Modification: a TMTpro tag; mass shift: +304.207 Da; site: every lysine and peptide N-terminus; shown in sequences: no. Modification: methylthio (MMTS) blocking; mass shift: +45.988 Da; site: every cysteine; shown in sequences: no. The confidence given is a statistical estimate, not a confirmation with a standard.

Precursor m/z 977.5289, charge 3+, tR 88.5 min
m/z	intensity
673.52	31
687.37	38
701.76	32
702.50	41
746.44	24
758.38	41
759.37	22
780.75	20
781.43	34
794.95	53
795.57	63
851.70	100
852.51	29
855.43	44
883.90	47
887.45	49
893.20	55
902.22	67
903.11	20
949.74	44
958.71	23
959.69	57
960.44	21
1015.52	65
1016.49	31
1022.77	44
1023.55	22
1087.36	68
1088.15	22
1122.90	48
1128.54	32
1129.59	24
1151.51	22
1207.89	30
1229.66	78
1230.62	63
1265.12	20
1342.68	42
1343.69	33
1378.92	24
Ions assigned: 687.37 = y6; 758.38 = y7 +A; 887.45 = y8 +E; 1015.52 = y9 +Q; 1128.54 = y10 +L; 1229.66 = y11 +T; 1342.68 = y12 +I; 673.52 = b9²⁺; 794.95 = b11²⁺ +GW; 851.70 = b12²⁺ +I; 902.22 = b13²⁺ +T; 958.71 = b14²⁺ +L; 1022.77 = b15²⁺ +Q; 1087.36 = b16²⁺ +E; 1122.90 = b17²⁺ +A; 1151.51 = b18²⁺ +G; 1207.89 = b19²⁺ +I; 1265.12 = b20²⁺ +N; 1378.92 = b22²⁺ +LD; 759.37 = y7 iso1; 1016.49 = y9 iso1; 1129.59 = y10 iso1; 1230.62 = y11 iso1; 1343.69 = y12 iso1
Hits:
1. RVEESVVNQGWITLQEAGINLDR: 0.99
Modified residues: only the fixed ones | Elemental formula: C121[13C]7H209N35[15N]2O41 | Monoisotopic mass: 2929.5582 Da | Explained intensity: 65% | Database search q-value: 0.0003 | From protein: Bifunctional ligase/repressor BirA (birA, P06709) | Location: 213-235 | Organism: Escherichia coli | Order not shown by the fragments: R1-Q9, G10-W11, L21-D22

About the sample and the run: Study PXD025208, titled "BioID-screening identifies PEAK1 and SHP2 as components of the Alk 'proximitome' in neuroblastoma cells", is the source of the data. The sample was sourced from Homo sapiens. Recorded for this sample: strain: neuroblastoma cell line expressing inducible ALK-BirA*; material: cells; extract: streptavidin pull-down of biotinylated proteins. The enzyme used for digestion was trypsin. Fragment spectra were generated by CID and measured on Orbitrap Fusion Lumos. Fragment m/z values are accurate only to about 0.5.